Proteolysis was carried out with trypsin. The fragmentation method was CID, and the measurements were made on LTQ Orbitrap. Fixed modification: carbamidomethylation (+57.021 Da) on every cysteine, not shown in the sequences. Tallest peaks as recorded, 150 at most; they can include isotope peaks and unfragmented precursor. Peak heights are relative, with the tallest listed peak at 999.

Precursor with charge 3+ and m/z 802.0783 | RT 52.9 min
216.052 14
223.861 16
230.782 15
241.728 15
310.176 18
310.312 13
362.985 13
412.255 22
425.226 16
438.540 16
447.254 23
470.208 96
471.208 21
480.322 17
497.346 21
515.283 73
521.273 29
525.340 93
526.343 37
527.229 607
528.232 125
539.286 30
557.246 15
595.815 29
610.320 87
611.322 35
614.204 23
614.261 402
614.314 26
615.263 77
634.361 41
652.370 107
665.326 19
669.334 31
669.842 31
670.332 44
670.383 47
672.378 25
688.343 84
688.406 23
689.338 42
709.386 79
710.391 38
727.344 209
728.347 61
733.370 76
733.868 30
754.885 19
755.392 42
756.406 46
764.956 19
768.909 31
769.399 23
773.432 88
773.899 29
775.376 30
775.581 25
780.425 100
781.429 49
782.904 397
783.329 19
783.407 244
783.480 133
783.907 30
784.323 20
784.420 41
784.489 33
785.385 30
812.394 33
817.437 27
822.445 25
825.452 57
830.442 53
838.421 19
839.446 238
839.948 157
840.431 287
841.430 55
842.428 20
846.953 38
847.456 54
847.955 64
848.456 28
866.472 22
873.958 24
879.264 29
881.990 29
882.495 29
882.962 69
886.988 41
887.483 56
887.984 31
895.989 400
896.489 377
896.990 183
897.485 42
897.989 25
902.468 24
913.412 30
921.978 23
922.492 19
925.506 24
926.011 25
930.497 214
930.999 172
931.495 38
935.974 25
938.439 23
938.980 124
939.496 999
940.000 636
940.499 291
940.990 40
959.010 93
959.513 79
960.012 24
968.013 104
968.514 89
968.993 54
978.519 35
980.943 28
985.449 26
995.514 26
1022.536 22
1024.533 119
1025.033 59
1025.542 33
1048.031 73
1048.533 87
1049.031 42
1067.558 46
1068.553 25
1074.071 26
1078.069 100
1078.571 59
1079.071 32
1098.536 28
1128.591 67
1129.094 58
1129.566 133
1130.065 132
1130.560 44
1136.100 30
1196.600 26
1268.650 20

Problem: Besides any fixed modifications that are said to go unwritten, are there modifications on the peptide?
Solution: Negative.

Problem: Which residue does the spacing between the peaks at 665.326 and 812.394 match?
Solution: The spacing comes out at 147.068. That corresponds to phenylalanine (F), residue mass 147.068.

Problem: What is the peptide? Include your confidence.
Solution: {"AHIDLDFPISVEQVILSGCYK": "99%"}

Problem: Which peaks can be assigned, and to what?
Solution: y2+ 310.176, y3+ 470.208, y3+ isotope 471.208, y4+ 527.229, y4+ isotope 528.232, b11-H2O++ 595.815, y5+ 614.261, y5+ isotope 615.263, b6+ 665.326, y6+ 727.344, y6+ isotope 728.347, b13++ 733.370, b13++ isotope 733.868, b14-H2O++ 773.899, b14++ 782.904, b14++ isotope 783.407, b14++ 2nd isotope 783.907, b7+ 812.394, b15-H2O++ 830.442, b15++ 839.446, b15++ isotope 839.948, y7+ 840.431, y7+ isotope 841.430, y7+ 2nd isotope 842.428, b16-H2O++ 886.988, b16-NH3++ 887.483, b16-NH3++ isotope 887.984, b16++ 895.989, b16++ isotope 896.489, b16++ 2nd isotope 896.990, b16++ 3rd isotope 897.485, b17-H2O++ 930.497, b17-H2O++ isotope 930.999, b17-H2O++ 2nd isotope 931.495, y8+ 939.496, y8+ isotope 940.499, b18-H2O++ 959.010, b18-H2O++ isotope 959.513, b18-H2O++ 2nd isotope 960.012, b18++ 968.013, b18++ isotope 968.514, b9+ 1022.536, b19++ 1048.031, b19++ isotope 1048.533, b19++ 2nd isotope 1049.031, y9+ 1067.558, y9+ isotope 1068.553, b20++ 1129.566, b20++ isotope 1130.065, b20++ 2nd isotope 1130.560, y10+ 1196.600